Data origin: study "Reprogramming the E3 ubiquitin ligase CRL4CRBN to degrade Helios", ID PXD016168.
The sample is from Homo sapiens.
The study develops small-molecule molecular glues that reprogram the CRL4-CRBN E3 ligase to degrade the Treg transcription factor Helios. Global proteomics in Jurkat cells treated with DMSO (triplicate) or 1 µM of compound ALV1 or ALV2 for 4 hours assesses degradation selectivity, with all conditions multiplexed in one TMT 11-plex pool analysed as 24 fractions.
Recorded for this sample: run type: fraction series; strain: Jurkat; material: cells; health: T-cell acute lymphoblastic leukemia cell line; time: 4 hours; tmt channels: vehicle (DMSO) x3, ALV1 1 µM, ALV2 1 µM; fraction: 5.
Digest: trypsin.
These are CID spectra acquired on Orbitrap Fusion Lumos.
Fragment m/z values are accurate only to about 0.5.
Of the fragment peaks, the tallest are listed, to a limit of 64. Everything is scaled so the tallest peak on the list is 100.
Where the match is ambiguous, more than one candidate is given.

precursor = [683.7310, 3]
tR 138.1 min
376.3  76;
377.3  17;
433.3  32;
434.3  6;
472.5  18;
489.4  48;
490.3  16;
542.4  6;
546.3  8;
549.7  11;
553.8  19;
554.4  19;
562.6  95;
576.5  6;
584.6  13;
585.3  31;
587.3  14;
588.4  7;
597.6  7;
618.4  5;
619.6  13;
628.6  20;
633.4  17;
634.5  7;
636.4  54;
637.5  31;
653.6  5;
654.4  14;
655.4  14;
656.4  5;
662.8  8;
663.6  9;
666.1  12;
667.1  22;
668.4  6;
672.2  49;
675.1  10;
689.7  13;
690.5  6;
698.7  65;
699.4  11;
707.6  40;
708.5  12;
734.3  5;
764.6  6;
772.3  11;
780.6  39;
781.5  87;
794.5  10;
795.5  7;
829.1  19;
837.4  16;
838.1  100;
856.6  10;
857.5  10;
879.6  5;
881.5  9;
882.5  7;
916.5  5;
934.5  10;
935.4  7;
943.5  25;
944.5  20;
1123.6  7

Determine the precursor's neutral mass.
First m/z − 1.00728, then × 3: 2048.171 Da.

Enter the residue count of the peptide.
The peptide has 16 residues.

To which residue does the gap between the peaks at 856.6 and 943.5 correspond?
The residue mass of serine (S) is 87.0, which matches the gap of 86.9.

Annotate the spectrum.
* 376.3 = y1
* 377.3 = y1 13C
* 489.4 = y2
* 490.3 = y2 13C
* 542.4 = b3
* 553.8 = y9++
* 585.3 = b10++
* 597.6 = y10++
* 618.4 = y3-H2O
* 628.6 = b11++
* 636.4 = y3
* 654.4 = y11++
* 672.2 = b12++
* 707.6 = b13++
* 794.5 = y5
* 795.5 = y5 13C
* 837.4 = b15++
* 856.6 = b6
* 881.5 = y6
* 943.5 = b7

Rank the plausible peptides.
* [+229.1629]-ALQLSNSPGASSAFLK[+229.1629], high, 99%

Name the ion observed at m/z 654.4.
The peak at m/z 654.4 belongs to y11++, i.e. the last 11 residues (NSPGASSAFLK), charge 2+.

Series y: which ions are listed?
y1, y2, y3, y5, y6, y9, y10 and y11.